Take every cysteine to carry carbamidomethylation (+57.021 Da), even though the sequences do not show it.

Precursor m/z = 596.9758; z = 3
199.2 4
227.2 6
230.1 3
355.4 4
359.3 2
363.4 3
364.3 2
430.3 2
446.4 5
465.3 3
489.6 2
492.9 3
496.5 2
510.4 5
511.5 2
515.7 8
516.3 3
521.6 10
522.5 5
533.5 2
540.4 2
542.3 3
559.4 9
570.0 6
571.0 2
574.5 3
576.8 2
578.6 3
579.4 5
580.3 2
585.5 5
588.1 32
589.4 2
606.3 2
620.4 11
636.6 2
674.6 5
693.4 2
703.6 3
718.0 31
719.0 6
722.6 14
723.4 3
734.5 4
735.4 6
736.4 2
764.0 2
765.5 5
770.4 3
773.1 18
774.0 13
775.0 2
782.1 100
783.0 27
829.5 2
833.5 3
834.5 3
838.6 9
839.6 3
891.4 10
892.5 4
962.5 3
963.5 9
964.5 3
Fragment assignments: 465.3 [y5], 693.4 [y7], 891.4 [y9], 446.4 [y9++], 510.4 [y10++], 674.6 [y13++], 718.0 [y14++], 782.1 [y15++], 521.6 [y15+++], 838.6 [y16++], 559.4 [y16+++], 227.2 [b2], 355.4 [b3], 770.4 [b7], 773.1 [y15-H2O++], 199.2 [a2], 892.5 [y9 iso1]
Interpretation: ILQSCPAKPTDIGSSSK (confidence 99%)
Mods: only the fixed ones
Elemental formula: C75H129N21O27S
Precursor mass error: -1.8 ppm
Matched intensity: 49%
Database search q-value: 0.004
Neutral mass: 1787.906 Da
Order not shown by the fragments: C5-A7, P9-T10, D11-I12, G13-K17

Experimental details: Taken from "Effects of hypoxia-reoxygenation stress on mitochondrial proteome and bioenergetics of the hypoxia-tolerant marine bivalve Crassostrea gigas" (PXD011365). The sample derives from Magallana gigas. Sample conditions: material: gill mitochondria; extract: phosphoprotein-enriched mitochondrial proteins. Protein cleavage by trypsin. MS2 resolution: low (0.5 m/z tolerance).